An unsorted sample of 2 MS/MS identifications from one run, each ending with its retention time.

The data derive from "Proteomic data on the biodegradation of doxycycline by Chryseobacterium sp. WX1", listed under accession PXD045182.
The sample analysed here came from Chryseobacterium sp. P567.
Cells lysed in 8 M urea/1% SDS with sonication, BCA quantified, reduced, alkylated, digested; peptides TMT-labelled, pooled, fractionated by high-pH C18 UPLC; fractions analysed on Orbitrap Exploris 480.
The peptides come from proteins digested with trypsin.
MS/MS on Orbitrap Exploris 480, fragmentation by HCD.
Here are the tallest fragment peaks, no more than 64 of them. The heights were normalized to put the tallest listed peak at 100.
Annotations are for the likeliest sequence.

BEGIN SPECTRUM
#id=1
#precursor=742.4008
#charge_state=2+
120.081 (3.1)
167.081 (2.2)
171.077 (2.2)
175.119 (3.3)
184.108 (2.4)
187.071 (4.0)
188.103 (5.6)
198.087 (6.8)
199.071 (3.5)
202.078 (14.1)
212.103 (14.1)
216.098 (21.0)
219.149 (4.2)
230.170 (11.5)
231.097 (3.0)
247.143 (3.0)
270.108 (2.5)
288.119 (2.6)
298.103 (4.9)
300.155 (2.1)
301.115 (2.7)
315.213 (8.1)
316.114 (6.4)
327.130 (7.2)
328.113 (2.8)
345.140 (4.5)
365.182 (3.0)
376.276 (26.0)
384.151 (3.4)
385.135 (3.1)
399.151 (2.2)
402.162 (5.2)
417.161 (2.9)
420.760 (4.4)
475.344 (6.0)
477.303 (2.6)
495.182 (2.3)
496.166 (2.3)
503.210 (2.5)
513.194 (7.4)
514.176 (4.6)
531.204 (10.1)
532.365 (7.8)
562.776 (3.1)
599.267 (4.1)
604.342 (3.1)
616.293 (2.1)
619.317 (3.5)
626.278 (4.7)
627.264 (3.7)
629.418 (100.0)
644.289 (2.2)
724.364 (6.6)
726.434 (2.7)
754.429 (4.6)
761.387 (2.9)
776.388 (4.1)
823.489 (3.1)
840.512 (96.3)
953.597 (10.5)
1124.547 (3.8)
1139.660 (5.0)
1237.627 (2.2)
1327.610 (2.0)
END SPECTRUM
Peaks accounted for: y1 +K[+229.1629] = 376.276, y2 +V = 475.344, y3 +G = 532.365, y4 +P = 629.418, y6 +PN = 840.512, y6++ = 420.760, y7 +L = 953.597, y7++ = 477.303, y9 +GE = 1139.660, b2 +NT = 216.098, b3 +E = 345.140, b4 +G = 402.162, b5 +E = 531.204, b6 +L = 644.289, y5-NH3 = 726.434, y6-NH3 = 823.489, b2-H2O = 198.087, b2-NH3 = 199.071, b3-H2O = 327.130, b3-NH3 = 328.113, b4-H2O = 384.151, b4-NH3 = 385.135, b5-H2O = 513.194, b5-NH3 = 514.176, b6-H2O = 626.278, b6-NH3 = 627.264, a2 = 188.103, a5 = 503.210, a6 = 616.293, internal-PN-CO = 184.108, internal-EG = 187.071, internal-PN = 212.103, internal-TE = 231.097, internal-TEG-H2O = 270.108, internal-TEG = 288.119, internal-EGE-H2O = 298.103, internal-GEL = 300.155, internal-EGE = 316.114, internal-TEGE = 417.161, tag ion = 230.170
Potential peptides:
1) NTEGELPNPGVK[+229.1629] - 99%
tR = 21.2 min

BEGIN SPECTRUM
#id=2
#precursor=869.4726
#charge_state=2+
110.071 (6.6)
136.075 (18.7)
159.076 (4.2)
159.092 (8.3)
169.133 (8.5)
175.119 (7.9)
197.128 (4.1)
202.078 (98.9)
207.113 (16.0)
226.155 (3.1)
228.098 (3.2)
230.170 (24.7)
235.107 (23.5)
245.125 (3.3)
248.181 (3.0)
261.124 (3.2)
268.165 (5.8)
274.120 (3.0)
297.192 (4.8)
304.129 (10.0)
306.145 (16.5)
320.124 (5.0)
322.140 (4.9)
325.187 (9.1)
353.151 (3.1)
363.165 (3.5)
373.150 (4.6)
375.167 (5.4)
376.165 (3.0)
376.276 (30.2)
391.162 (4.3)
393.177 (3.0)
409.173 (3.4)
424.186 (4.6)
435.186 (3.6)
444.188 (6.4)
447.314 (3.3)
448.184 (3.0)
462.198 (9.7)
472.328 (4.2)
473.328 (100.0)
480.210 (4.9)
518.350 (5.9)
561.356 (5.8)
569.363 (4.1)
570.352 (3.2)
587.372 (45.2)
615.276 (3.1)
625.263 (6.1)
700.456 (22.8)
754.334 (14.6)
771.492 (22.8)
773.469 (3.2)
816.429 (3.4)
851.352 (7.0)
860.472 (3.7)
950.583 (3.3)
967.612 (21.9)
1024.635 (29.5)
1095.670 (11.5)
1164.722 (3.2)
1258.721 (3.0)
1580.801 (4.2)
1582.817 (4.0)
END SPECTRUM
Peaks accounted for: y1 +K[+229.1629] = 376.276, y2 +P = 473.328, y3 +N = 587.372, y4 +I = 700.456, y5 +A = 771.492, y7 +PV = 967.612, y8 +G = 1024.635, y9 +A = 1095.670, b2 +AY = 235.107, b3 +A = 306.145, b4 +S = 393.177, b5 +S = 480.210, y3-H2O = 569.363, y7-NH3 = 950.583, b4-H2O = 375.167, b5-H2O = 462.198, b6-H2O = 625.263, a2 = 207.113, parent-H2O++ = 860.472, internal-AS = 159.076, internal-PV-CO = 169.133, internal-PV = 197.128, internal-PVA = 268.165, internal-YAS-H2O = 304.129, internal-YAS = 322.140, internal-INP = 325.187, internal-YASS = 409.173, immonium Y = 136.075, tag ion = 230.170
Potential peptides:
1) AYASSYAGPVAINPK[+229.1629] - 99%
tR = 27.5 min